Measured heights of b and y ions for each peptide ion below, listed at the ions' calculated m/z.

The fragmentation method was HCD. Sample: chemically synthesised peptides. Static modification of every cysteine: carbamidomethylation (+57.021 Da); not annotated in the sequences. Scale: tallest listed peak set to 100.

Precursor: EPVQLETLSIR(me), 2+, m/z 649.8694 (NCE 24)
189.135	14	y1
227.103	1	b2
302.219	7	y2
326.171	2	b3
389.251	41	y3
454.230	5	b4
487.287	17	y8++
502.335	17	y4
536.822	20	y9++
567.314	7	b5
585.348	13	y10++
603.382	54	y5
732.425	100	y6
845.509	63	y7
973.568	21	y8
1072.636	8	y9

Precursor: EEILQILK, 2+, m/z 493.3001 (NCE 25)
147.113	46	y1
259.092	38	b2
260.197	32	y2
364.257	29	y6++
372.177	8	b3
373.281	100	y3
485.261	5	b4
501.340	78	y4
614.424	91	y5
727.508	54	y6

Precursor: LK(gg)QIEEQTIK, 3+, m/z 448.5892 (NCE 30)
147.113	32	y1
178.618	2	b2++
242.648	6	b3++
245.155	2	y4++
260.197	18	y2
356.229	27	b2
361.245	29	y3
363.711	2	b5++
430.740	1	y7++
484.288	100	b3
489.303	24	y4
492.261	2	b7++
597.372	31	b4
615.838	16	y9++
618.346	83	y5
726.414	5	b5
747.388	64	y6
855.457	1	b6
860.472	12	y7
988.531	5	y8

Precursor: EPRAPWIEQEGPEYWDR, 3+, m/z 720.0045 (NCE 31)
175.119	40	y1
227.103	11	b2
290.146	13	y2
383.204	2	b3
425.732	6	b7++
433.196	33	y6++
454.241	7	b4
461.706	9	y7++
476.225	30	y3
490.253	7	b8++
554.283	8	b9++
618.804	5	b10++
639.289	39	y4
737.373	54	b6
768.331	15	y5
850.457	46	b7
865.384	54	y6
922.405	100	y7
979.500	30	b8
1051.448	39	y8
1107.558	7	b9
1179.506	21	y9
1236.601	6	b10
1293.622	5	b11
1308.549	13	y10

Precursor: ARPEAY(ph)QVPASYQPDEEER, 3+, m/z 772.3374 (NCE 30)
175.119	7	y1
228.146	3	b2
304.162	5	y2
384.657	7	b6++
387.667	10	y6++
433.204	2	y3
448.687	13	b7++
454.241	2	b4
498.221	12	b8++
525.278	6	b5
546.747	4	b9++
562.247	8	y4
660.789	35	y11++
677.274	6	y5
710.323	2	y12++
768.308	11	b6
774.326	100	y6
896.366	44	b7
902.385	17	y7
995.435	80	b8
1065.448	14	y8
1152.480	21	y9
1163.525	9	b10
1223.517	9	y10
1250.557	2	b11
1320.570	37	y11
1541.678	2	b13

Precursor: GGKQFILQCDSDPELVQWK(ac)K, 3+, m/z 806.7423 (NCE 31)
147.113	18	y1
243.145	11	b3
317.218	43	y2
371.204	13	b4
503.298	53	y3
518.272	25	b5
535.306	55	y8++
631.356	100	y4
730.425	55	y5
744.440	32	b7
843.509	47	y6
872.499	17	b8
972.551	19	y7
1069.604	95	y8
1147.556	3	b10
1184.631	12	y9
1234.589	3	b11
1271.663	9	y10
1349.615	21	b12
1386.690	12	y11
1546.721	4	y12

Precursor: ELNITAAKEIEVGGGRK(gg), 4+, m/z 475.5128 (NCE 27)
237.643	8	y3++
243.134	10	b2
261.156	5	y1
266.154	19	y4++
294.664	23	y5++
344.198	18	y6++
357.177	7	b3
396.223	3	y10+++
408.720	2	y7++
417.257	4	y2
419.902	3	y11+++
443.581	5	y12+++
474.278	15	y3
477.263	16	y13+++
485.764	3	b9++
514.958	3	y14+++
531.300	44	y4
542.306	2	b10++
571.309	10	b5
588.321	100	y5
593.831	4	y10++
629.349	16	y11++
642.346	12	b6
664.868	17	y12++
687.390	31	y6
715.392	42	y13++
771.934	7	y14++
816.432	8	y7
929.516	3	y8
970.520	9	b9
1058.559	3	y9

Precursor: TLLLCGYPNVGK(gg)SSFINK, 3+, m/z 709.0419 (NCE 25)
147.113	4	y1
215.139	62	b2
261.156	13	y2
328.223	44	b3
374.240	5	y3
441.307	7	b4
497.769	8	y8++
521.308	3	y4
547.304	4	y9++
601.338	3	b5
608.340	5	y5
652.852	71	y11++
658.359	2	b6
695.372	16	y6
734.383	14	y12++
759.393	3	b13++
762.894	33	y13++
821.423	7	b7
842.909	100	y14++
899.451	75	y15++
937.510	4	y7
955.993	64	y16++
994.532	26	y8
1032.518	4	b9
1093.600	4	y9
1131.587	2	b10
1207.643	4	y10
1304.696	36	y11

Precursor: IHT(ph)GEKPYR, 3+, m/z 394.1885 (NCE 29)
175.119	17	y1
218.121	29	y3++
251.150	37	b2
282.169	3	y4++
338.182	21	y2
375.201	7	y6++
435.235	100	y3
534.237	14	y8++
563.330	11	y4
618.228	3	b5
749.394	14	y6

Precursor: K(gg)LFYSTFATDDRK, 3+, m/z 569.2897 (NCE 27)
147.113	15	y1
303.214	16	y2
317.661	20	y5++
353.180	20	y6++
356.229	18	b2
418.241	43	y3
426.714	33	y7++
477.238	7	y8++
503.298	23	b3
520.754	13	y9++
533.268	44	y4
536.777	5	b8++
602.286	13	y10++
634.315	100	y5
666.361	16	b4
675.820	79	y11++
705.353	91	y6
732.362	26	y12++
753.393	13	b5
852.421	35	y7
854.441	60	b6
953.469	7	y8
1001.509	21	b7
1040.501	10	y9
1072.546	8	b8

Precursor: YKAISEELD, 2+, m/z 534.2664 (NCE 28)
134.045	42	y1
247.129	33	y2
292.166	16	b2
346.684	2	b6++
363.203	7	b3
411.206	6	b7++
476.287	15	b4
563.319	4	b5
592.246	2	y5
692.361	17	b6
776.367	2	y7
821.404	100	b7
904.462	3	y8
934.488	11	b8

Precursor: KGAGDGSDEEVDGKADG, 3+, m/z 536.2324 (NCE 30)
186.124	15	b2
191.066	2	y2
257.161	3	b3
281.627	2	y6++
331.161	15	y7++
344.648	3	b8++
390.198	6	y4
409.170	6	b9++
429.209	10	b5
447.220	36	y5
473.691	5	b10++
486.231	5	b6
562.247	100	y6
573.263	15	b7
661.315	42	y7
688.290	46	b8
708.815	3	b15++
766.329	4	b16++
790.358	10	y8
817.332	52	b9
919.400	3	y9
946.375	69	b10

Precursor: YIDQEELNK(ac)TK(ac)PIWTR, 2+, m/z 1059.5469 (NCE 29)
175.119	8	y1
276.167	17	y2
277.155	11	b2
392.182	8	b3
462.246	29	y3
520.240	4	b4
575.330	2	y4
649.283	6	b5
672.383	100	y5
778.325	7	b6
842.488	24	y6
891.409	4	b7
943.536	34	y7
1005.452	1	b8
1113.641	16	y8
1175.558	3	b9
1227.684	31	y9
1276.606	1	b10
1340.769	17	y10
1469.811	12	y11
1598.854	6	y12
1841.939	1	y14
1842.927	3	b14

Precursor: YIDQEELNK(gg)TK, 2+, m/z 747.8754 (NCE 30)
147.113	10	y1
248.160	23	y2
277.155	49	b2
392.182	27	b3
490.298	27	y3
520.240	7	b4
552.288	4	y8++
604.341	48	y4
609.802	14	y9++
649.283	8	b5
666.344	7	y10++
717.425	43	y5
778.325	6	b6
846.468	52	y6
891.409	2	b7
975.511	55	y7
1103.569	20	y8
1218.596	100	y9
1247.590	1	b9
1331.680	4	y10